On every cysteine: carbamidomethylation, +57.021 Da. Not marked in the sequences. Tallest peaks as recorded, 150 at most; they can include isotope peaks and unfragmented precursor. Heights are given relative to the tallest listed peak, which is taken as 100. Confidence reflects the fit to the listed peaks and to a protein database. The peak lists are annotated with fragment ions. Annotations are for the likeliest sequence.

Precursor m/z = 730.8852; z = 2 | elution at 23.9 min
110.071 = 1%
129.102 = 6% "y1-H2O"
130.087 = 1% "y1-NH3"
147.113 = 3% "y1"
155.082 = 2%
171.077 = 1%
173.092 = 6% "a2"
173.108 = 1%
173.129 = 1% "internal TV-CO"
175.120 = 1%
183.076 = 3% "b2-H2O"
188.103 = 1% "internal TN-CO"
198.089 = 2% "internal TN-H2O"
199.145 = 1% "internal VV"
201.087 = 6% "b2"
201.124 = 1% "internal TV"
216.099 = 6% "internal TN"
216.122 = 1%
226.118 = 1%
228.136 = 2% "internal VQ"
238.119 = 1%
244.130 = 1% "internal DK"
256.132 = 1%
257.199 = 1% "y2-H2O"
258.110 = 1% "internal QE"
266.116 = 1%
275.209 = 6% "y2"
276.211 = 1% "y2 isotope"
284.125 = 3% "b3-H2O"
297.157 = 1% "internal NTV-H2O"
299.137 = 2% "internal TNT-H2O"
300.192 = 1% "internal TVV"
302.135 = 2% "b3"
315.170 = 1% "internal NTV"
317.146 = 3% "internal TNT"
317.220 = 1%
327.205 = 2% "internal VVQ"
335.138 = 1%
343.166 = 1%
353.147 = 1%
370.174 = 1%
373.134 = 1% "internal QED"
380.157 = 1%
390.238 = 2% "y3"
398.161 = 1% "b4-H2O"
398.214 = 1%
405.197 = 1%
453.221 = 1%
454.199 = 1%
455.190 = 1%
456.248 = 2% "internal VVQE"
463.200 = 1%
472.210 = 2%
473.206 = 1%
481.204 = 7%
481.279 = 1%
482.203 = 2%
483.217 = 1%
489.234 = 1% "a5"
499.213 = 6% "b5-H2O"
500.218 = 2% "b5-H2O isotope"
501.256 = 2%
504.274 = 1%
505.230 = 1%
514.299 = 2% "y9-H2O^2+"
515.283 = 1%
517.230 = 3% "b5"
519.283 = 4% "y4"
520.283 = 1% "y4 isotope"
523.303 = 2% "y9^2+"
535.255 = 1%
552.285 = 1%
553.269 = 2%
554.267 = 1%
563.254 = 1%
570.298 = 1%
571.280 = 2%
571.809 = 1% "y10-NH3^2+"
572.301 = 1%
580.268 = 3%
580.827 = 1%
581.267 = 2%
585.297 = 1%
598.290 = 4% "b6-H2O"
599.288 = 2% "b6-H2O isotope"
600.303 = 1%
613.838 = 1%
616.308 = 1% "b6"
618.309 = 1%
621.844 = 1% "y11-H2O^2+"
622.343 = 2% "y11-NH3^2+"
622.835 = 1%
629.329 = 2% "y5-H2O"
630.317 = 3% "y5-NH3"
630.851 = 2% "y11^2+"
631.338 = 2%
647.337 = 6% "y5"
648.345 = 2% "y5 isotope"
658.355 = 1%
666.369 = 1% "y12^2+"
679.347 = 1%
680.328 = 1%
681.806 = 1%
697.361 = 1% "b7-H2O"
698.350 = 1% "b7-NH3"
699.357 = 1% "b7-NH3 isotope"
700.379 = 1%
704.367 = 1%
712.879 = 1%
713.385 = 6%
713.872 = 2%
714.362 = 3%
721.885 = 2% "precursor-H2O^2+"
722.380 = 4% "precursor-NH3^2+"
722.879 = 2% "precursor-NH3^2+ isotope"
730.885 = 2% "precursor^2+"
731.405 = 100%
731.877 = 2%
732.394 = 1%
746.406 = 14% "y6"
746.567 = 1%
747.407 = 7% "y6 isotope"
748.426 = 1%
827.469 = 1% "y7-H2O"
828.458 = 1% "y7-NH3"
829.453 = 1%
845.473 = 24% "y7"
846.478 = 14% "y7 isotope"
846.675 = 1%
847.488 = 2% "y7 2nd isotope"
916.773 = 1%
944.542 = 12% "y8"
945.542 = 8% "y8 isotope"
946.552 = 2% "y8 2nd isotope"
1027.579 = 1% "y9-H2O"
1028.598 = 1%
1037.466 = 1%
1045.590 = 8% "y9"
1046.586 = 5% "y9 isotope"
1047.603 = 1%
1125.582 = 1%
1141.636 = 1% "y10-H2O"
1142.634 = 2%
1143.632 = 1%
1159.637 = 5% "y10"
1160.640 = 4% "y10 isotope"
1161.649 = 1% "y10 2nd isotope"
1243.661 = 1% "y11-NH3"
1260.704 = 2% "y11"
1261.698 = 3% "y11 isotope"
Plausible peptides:
* EATNTVVVQEDKK | almost certain
Chemical formula: C61H105N17O24; Intensity explained: 57%; Protein match: Protein disulfide-isomerase (pdia3, A0A8M1NXI0); Measured neutral mass: 1459.756 Da; Residues whose order the peaks leave open: none

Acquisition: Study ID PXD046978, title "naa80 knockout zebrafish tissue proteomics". Material from Danio rerio was analysed. The sample: material: gut; genotype: wild type. The protein sample was treated with trypsin for digestion. Instrument used: Orbitrap Exploris 480. Fragmentation used: HCD.